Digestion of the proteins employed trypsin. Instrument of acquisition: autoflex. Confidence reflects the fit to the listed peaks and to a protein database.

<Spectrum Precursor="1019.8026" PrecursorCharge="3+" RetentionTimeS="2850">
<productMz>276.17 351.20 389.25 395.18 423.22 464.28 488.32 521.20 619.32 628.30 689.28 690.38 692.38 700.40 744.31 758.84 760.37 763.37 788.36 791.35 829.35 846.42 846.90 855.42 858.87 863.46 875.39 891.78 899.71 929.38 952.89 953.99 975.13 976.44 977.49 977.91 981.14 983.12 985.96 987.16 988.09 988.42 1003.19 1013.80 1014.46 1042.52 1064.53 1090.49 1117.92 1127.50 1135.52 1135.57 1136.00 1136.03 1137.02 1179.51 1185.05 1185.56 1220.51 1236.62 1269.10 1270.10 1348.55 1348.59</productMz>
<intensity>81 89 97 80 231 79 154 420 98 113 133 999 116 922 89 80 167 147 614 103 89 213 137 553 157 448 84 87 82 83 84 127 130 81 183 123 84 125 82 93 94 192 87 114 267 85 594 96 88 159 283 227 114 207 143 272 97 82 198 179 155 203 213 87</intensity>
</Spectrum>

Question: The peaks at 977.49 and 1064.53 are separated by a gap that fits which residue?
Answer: A difference of 87.04 is observed; it matches serine (S), residue mass 87.03.

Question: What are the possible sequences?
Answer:
1. IT(+79.97)PEPAVSNTEEPSTTSTASNYPDVLTR 99%

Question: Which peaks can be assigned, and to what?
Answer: 276.17 (y2+) | 389.25 (y3+) | 423.22 (b4-H3PO4+) | 488.32 (y4+) | 521.20 (b4+) | 689.28 (b6+) | 690.38 (b7-H3PO4+) | 700.40 (y6+) | 763.37 (y14++) | 788.36 (b7+) | 846.42 (y7-NH3+) | 846.90 (y16-NH3++) | 855.42 (y16++) | 863.46 (y7+) | 875.39 (b8+) | 977.49 (y8+) | 987.16 (prec-H3PO4+++) | 1013.80 (prec-H2O+++) | 1064.53 (y9+) | 1090.49 (b10+) | 1135.52 (y21++) | 1135.57 (y10+) | 1185.05 (y22++) | 1236.62 (y11+) | 1269.10 (y24++) | 1348.55 (b12+)